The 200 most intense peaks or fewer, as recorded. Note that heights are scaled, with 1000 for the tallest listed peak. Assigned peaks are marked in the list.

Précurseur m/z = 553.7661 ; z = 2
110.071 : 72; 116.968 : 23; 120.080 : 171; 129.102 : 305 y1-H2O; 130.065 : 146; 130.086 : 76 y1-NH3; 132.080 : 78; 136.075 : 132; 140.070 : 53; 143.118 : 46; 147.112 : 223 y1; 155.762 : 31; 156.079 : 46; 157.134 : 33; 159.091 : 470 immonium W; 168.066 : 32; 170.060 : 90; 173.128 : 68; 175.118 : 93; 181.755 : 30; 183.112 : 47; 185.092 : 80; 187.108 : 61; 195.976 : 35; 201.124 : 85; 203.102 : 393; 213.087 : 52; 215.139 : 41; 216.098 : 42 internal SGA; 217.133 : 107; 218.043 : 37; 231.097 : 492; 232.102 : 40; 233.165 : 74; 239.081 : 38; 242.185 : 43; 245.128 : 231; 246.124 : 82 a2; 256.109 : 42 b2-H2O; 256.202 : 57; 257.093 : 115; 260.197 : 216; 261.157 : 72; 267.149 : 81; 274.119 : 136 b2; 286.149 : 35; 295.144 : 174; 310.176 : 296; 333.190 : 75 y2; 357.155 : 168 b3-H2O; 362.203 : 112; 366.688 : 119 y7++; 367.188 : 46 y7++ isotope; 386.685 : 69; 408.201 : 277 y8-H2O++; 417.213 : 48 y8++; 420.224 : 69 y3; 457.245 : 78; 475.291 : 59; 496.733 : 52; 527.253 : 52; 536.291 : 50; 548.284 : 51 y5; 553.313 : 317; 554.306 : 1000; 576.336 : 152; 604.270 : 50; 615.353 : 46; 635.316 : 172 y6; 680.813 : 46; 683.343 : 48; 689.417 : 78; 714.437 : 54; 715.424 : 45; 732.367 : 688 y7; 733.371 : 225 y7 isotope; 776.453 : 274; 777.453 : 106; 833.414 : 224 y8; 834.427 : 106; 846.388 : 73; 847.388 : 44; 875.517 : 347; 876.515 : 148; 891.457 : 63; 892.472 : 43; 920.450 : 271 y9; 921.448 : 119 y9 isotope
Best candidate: WSTPSGASWK
ID confidence: 99%
PTMs: none
Precursor mass error: -1.5 ppm
Explained intensity: 34%
Cleavages seen: 8 of 9
From protein: Peroxisomal bifunctional enzyme (EHHADH, Q08426)
Position in protein: 281-290
Protein's organism: Homo sapiens
Measured neutral mass: 1105.518 Da
Order not shown by the fragments: G6-A7
Likely co-fragmented peptide: TEVSLTLTNK (2+), giving 231.097 is b2 | 261.157 is y2 | 362.203 is y3 | 475.291 is y4 | 576.336 is y5 | 689.417 is y6 | 776.453 is y7 | 875.517 is y8

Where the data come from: The sample was taken from Homo sapiens. The sample: material: retinal pigment epithelium, organelle-enriched fraction; clinical group: no AMD (Minnesota Grading System stage 1). The sample was digested using trypsin. What were the spectra measured on? Orbitrap Fusion Lumos.